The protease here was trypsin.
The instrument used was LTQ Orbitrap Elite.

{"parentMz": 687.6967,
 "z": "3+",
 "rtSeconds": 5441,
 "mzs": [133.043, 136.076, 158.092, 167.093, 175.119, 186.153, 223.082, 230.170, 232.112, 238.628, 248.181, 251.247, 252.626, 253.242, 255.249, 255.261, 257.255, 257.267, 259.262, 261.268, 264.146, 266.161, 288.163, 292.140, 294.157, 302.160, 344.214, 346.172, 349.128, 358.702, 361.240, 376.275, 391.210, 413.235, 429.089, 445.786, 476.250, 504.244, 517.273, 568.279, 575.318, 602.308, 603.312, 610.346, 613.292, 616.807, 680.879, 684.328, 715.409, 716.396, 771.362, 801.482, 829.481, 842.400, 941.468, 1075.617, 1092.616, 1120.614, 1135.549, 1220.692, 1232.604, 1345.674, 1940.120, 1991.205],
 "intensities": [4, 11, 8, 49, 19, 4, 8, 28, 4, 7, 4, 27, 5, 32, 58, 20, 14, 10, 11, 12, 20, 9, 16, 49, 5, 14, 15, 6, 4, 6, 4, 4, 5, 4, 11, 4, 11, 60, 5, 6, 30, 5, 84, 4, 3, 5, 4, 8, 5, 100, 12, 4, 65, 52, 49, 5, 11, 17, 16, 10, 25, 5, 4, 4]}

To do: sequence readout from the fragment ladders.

Precursor m/z = 687.6967, charge = 3+, neutral mass = 2060.068 Da.

Reading from the C-terminal end, the y series starts at water plus a proton (19.018):
y1 175.119: +156.101 = R
y? 613.292: +438.173 = an unresolved gap
y? 684.328: +71.036 = A
y? 771.362: +87.034 = S
y? 842.400: +71.038 = A
y? 941.468: +99.068 = V
y? 1135.549: +194.081 = H(+57.02)
y? 1232.604: +97.055 = P
y? 1345.674: +113.070 = L/I
What is left from the last y ion to MH+: 715.40 = an unresolved gap

Series: b; read from: N-terminus; start: a proton (1.007):
b1 344.214: +343.207 = N with the terminal +229.16
b2 504.244: +160.030 = C(+57.02)
b3 603.312: +99.068 = V
b4 716.396: +113.084 = L/I
b5 829.481: +113.085 = L/I
b7 1120.614: +291.133 = maybe Q + Y; order not shown

So far the sequence reads [TMT6plex]-NC[Carbamidomethyl]VLLPH[Carbamidomethyl]VASA[gap 438.173]R, with masses in place of the unread parts. Any L could be I.

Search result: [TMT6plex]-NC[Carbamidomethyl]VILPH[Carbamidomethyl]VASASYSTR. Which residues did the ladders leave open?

438.173 Da is SYST, whose residues add up to 438.175.
Whole peptide: calculated 2060.068 Da, measured 2060.068.

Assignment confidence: strong, 90%
Assigned peaks: 716.396 b4; 603.312 b3; 829.481 b5; 504.244 b2; 842.400 y8; 292.140 int PH[Carbamidomethyl]; 941.468 y9; 575.318 a3; 230.170 intact tag; 1232.604 y11; 264.146 int PH[Carbamidomethyl]-CO; 175.119 y1; 1120.614 b7; 1135.549 y10; 344.214 b1; 771.362 y7; 476.250 a2; 1092.616 a7; 136.076 Y immonium; 266.161 int H[Carbamidomethyl]V-CO; 684.328 y6; 158.092 y1-NH3; 346.172 y3-NH3; 568.279 y10 2+; 294.157 int H[Carbamidomethyl]V; 616.807 y11 2+; 391.210 int PH[Carbamidomethyl]V; 1345.674 y12; 610.346 b8 2+; 801.482 a5; 133.043 C(cam) immonium; 613.292 y5